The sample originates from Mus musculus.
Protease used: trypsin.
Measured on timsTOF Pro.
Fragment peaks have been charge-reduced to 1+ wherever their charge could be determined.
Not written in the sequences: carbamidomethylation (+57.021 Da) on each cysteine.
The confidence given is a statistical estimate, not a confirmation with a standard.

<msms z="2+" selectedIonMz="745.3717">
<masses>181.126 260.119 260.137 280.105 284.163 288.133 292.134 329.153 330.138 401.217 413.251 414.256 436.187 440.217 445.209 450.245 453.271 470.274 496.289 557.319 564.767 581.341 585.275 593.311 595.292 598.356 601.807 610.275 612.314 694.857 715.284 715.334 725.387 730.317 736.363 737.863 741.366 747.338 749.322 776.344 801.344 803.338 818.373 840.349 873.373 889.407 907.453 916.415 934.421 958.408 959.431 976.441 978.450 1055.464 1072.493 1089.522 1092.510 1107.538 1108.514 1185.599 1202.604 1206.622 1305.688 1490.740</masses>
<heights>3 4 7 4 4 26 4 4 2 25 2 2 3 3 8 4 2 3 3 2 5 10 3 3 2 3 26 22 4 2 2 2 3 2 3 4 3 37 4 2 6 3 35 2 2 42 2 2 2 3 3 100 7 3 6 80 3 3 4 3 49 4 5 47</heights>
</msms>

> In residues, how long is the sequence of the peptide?
Number of residues: 12.

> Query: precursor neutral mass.
1488.729 Da, found by subtracting 1.00728 from the m/z and multiplying the difference by 2.

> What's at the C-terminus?
R, arginine.

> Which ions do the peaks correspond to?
[(450.245, "y3 +FQR"), (610.275, "y4 +C"), (747.338, "y5 +H"), (818.373, "y6 +A"), (889.407, "y7 +A"), (445.209, "y7(2+)"), (976.441, "y8 +S"), (1089.522, "y9 +L"), (1202.604, "y10 +L"), (601.807, "y10(2+)"), (288.133, "b2 +TW"), (401.217, "b3 +L"), (801.344, "y6-NH3"), (1072.493, "y9-NH3"), (496.289, "b4-H2O"), (585.275, "b10-H2O(2+)"), (260.137, "a2"), (736.363, "precursor-H2O(2+)"), (413.251, "internal WLL")]

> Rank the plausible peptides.
TWLLSAAHCFQR, 0.99